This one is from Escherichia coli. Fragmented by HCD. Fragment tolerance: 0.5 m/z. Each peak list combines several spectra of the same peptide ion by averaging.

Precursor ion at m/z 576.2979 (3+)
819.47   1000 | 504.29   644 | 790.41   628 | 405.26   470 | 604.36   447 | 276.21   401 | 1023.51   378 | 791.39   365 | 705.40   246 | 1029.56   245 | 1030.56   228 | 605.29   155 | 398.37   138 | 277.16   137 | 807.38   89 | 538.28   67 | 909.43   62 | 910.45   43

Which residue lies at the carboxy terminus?
R, that is, arginine.

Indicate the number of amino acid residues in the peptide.
Residues: 15.

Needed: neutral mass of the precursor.
1725.872 Da = 3 × (m/z − 1.00728).

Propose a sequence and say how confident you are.
C[Carbamidomethyl]SLLHSPIDLSVETR
Chance of being right: 99%

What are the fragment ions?
276.21 -> y2, 398.37 -> b7²⁺, 405.26 -> y3, 504.29 -> y4, 819.47 -> y7, 1023.51 -> b9, 1029.56 -> y9

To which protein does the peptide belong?
5-methyltetrahydropteroyltriglutamate--homocysteine methyltransferase (metE, P25665), residues 323 to 337.

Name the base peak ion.
mz=819.47; ion=y7; description=the last 7 residues (DLSVETR), charge 1+

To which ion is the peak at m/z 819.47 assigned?
The ion at m/z 819.47 is y7, corresponding to the last 7 residues (DLSVETR), charge 1+.

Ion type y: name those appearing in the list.
y2, y3, y4, y7 and y9.